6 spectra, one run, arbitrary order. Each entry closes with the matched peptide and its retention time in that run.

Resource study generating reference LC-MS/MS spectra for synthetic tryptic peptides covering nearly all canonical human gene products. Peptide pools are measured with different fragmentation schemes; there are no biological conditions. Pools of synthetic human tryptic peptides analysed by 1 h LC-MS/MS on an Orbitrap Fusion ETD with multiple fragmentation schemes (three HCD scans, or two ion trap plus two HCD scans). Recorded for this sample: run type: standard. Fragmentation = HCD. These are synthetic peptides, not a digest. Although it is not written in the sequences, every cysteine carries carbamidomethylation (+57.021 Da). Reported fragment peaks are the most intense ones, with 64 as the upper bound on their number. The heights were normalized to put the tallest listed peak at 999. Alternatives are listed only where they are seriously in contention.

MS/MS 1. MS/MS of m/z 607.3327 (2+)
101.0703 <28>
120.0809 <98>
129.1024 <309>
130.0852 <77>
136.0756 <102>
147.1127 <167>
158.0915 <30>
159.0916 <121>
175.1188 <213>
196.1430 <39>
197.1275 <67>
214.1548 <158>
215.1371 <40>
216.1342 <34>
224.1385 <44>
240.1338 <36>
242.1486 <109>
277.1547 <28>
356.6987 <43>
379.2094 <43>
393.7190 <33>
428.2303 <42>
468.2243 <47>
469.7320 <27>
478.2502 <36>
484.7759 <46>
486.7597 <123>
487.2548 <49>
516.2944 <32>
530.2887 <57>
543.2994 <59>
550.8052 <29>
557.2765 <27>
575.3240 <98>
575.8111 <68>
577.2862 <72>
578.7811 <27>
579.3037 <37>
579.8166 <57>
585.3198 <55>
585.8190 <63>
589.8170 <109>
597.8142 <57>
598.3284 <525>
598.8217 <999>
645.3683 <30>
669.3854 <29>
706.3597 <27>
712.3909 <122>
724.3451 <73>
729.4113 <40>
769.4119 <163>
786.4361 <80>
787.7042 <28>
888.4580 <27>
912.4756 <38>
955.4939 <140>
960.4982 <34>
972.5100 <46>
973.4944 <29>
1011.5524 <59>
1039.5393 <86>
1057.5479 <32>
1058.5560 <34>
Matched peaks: y1 175.1188 | y3 379.2094 | y6 729.4113 | y7 786.4361 | y7^2 393.7190 | y8 972.5100 | y8^2 486.7597 | y9^2 543.2994 | b2 242.1486 | b3 428.2303 | b9 1039.5393 | y1-NH3 158.0915 | y6-NH3 712.3909 | y6-NH3^2 356.6987 | y7-NH3 769.4119 | y8-NH3 955.4939 | y8-NH3^2 478.2502 | b2-H2O 224.1385 | b4-NH3 468.2243 | a1 101.0703 | a2 214.1548 | a9 1011.5524 | prec-H2O^2 598.3284 | prec-NH3^2 598.8217 | imm. F 120.0809 | imm. W 159.0916
Matches:
1. QLWGPPRGFR, probability 99%
Retention time: 34.3 min

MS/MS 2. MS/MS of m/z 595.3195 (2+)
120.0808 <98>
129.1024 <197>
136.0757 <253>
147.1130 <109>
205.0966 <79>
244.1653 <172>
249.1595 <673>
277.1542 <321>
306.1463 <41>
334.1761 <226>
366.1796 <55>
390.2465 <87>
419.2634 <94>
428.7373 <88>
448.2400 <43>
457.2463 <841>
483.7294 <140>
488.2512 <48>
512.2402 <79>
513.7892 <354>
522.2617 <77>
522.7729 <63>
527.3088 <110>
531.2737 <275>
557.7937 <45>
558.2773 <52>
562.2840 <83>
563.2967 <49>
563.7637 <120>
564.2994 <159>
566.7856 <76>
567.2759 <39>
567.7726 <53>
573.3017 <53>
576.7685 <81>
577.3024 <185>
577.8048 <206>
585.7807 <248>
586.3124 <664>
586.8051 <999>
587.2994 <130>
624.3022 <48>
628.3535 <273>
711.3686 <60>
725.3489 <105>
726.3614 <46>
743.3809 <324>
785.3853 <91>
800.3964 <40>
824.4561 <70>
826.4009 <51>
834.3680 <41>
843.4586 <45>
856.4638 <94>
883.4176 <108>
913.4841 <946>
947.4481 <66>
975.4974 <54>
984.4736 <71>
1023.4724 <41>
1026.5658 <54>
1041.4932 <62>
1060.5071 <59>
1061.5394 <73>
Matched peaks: y1 147.1130 | y3 390.2465 | y4 527.3088 | y5 628.3535 | y6 743.3809 | y7 856.4638 | y7^2 428.7373 | y8 913.4841 | y8^2 457.2463 | y9 1026.5658 | y9^2 513.7892 | b2 277.1542 | b3 334.1761 | b5 562.2840 | b7 800.3964 | b9^2 522.2617 | y1-H2O 129.1024 | y6-NH3 726.3614 | y8-H2O^2 448.2400 | a2 249.1595 | prec-H2O^2 586.3124 | prec-NH3^2 586.8051 | imm. Y 136.0757
Matches:
1. YLGLDTHSRK, probability 99%
Retention time: 20.9 min

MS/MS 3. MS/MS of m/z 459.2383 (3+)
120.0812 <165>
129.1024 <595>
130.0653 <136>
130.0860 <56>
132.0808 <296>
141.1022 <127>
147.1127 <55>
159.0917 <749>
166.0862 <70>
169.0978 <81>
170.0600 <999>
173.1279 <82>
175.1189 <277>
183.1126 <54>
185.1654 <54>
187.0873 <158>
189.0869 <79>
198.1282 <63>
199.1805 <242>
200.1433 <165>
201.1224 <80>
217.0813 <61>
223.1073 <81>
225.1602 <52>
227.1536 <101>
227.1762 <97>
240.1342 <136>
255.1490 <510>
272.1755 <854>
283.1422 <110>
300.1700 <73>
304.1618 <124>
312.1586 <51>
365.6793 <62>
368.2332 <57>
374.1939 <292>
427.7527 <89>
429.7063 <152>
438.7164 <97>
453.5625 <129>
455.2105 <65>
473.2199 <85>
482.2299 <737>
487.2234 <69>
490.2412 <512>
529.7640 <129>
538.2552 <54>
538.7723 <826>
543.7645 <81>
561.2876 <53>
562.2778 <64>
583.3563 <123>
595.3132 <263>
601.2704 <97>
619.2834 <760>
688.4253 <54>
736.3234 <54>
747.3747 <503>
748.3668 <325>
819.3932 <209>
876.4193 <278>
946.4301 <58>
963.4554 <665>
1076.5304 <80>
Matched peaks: y1 175.1189 | y2 304.1618 | y3 490.2412 | y4 619.2834 | y5 747.3747 | y5^2 374.1939 | y6 876.4193 | y6^2 438.7164 | y7 963.4554 | y7^2 482.2299 | y8 1076.5304 | y8^2 538.7723 | y9^2 595.3132 | b2 300.1700 | y3-NH3 473.2199 | y4-H2O 601.2704 | y5-NH3^2 365.6793 | y6-H2O^2 429.7063 | y7-NH3 946.4301 | y8-H2O^2 529.7640 | a2 272.1755 | prec-NH3^3 453.5625 | LS-CO internal 173.1279 | LS-H2O internal 183.1126 | SE-CO internal 189.0869 | IL-CO internal 199.1805 | LS internal 201.1224 | SE internal 217.0813 | IL internal 227.1762 | imm. W 159.0917
Matches:
1. WILSEKEWER, probability 99%
Retention time: 38.1 min

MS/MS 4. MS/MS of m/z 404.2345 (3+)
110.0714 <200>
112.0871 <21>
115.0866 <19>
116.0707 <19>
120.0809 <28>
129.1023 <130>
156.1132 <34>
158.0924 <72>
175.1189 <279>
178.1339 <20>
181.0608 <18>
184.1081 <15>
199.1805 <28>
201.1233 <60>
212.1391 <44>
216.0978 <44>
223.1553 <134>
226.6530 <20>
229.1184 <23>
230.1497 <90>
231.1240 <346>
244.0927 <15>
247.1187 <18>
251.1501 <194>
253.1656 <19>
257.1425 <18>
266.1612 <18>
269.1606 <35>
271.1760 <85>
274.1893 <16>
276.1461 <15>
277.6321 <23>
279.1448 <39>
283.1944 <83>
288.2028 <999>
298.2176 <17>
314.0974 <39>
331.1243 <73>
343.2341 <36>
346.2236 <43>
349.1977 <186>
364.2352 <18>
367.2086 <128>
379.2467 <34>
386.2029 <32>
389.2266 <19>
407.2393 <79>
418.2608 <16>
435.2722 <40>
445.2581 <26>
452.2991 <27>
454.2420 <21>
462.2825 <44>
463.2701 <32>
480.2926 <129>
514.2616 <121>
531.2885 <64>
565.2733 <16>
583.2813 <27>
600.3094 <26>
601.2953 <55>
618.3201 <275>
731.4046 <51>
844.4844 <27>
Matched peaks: y1 175.1189 | y2 288.2028 | y4 531.2885 | y5 618.3201 | y6 731.4046 | y7 844.4844 | b2 230.1497 | b3 367.2086 | b3^2 184.1081 | b4 480.2926 | y1-NH3 158.0924 | y2-NH3 271.1760 | y3-NH3 386.2029 | y4-NH3 514.2616 | y4-H2O^2 257.1425 | y5-H2O 600.3094 | y5-NH3 601.2953 | b2-H2O 212.1391 | b3-H2O 349.1977 | b4-H2O 462.2825 | b4-NH3 463.2701 | a4 452.2991 | IS internal 201.1233 | SQ internal 216.0978 | HL-CO internal 223.1553 | DL internal 229.1184 | QD internal 244.0927 | HL internal 251.1501 | KH internal 266.1612 | SQD internal 331.1243 | HLI internal 364.2352 | KHL internal 379.2467 | imm. H 110.0714 | imm. R-NH3 112.0871
Matches:
1. TKHLISQDLR, probability 98%
Retention time: 18.7 min

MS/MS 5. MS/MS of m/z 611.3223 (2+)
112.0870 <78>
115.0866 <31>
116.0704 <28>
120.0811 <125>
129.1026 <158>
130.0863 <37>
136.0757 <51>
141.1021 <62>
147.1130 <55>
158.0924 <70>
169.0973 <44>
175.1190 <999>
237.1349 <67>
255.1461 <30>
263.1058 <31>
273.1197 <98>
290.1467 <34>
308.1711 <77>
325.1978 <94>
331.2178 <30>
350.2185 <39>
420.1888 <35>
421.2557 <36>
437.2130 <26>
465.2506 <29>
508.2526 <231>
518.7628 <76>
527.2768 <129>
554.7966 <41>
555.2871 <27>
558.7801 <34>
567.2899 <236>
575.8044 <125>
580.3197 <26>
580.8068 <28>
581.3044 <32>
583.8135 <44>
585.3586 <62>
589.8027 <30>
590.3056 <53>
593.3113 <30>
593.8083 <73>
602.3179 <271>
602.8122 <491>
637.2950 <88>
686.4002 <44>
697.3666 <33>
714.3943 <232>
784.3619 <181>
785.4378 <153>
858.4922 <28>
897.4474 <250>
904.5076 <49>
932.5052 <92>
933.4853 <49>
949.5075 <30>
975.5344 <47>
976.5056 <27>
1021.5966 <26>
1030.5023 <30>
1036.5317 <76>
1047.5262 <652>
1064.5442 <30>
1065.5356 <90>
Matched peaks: y1 175.1190 | y2 290.1467 | y3 437.2130 | y4 508.2526 | y5 637.2950 | y6 784.3619 | y7 897.4474 | y8^2 527.2768 | y9^2 575.8044 | b2 169.0973 | b3 325.1978 | b6 714.3943 | b7 785.4378 | b8 932.5052 | b9 1047.5262 | y1-NH3 158.0924 | y2-NH3 273.1197 | y3-NH3 420.1888 | y8-NH3 1036.5317 | y8-NH3^2 518.7628 | y9-NH3^2 567.2899 | b3-NH3 308.1711 | b4-NH3 421.2557 | b6-NH3 697.3666 | b9-NH3 1030.5023 | a2 141.1021 | a6 686.4002 | a8 904.5076 | prec-H2O^2 602.3179 | prec-NH3^2 602.8122 | imm. R-NH3 112.0870 | imm. F 120.0811
Matches:
1. APRLFEAFDR, probability 99%
Retention time: 38.0 min

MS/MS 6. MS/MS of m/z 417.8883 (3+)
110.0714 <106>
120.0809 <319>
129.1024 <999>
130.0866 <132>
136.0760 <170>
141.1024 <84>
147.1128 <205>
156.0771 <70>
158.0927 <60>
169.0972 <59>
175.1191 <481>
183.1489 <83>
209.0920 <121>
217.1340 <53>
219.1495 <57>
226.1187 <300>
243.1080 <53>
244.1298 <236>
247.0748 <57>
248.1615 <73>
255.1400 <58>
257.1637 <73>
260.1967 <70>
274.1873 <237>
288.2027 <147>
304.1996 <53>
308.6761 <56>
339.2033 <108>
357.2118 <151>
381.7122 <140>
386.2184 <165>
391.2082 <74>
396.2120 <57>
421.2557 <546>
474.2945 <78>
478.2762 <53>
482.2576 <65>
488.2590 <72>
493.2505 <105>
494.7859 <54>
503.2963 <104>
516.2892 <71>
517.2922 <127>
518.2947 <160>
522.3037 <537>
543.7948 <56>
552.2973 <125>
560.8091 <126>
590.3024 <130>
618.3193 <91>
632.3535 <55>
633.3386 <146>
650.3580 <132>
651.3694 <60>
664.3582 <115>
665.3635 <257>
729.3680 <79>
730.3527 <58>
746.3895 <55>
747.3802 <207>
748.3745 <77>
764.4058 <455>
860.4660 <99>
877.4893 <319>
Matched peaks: y1 175.1191 | y2 274.1873 | y3 421.2557 | y4 522.3037 | y5 650.3580 | y6 764.4058 | y7 877.4893 | y8^2 503.2963 | y9^2 560.8091 | b2 247.0748 | b4 488.2590 | b6 730.3527 | y1-NH3 158.0927 | y2-NH3 257.1637 | y5-H2O 632.3535 | y5-NH3 633.3386 | y6-H2O 746.3895 | y6-NH3 747.3802 | y7-NH3 860.4660 | y8-NH3^2 494.7859 | y9-NH3^2 552.2973 | NQ internal 243.1080 | DK internal 244.1298 | DKI internal 357.2118 | imm. F 120.0809
Matches:
1. MDKINQTFVR, probability 99%
Retention time: 26.3 min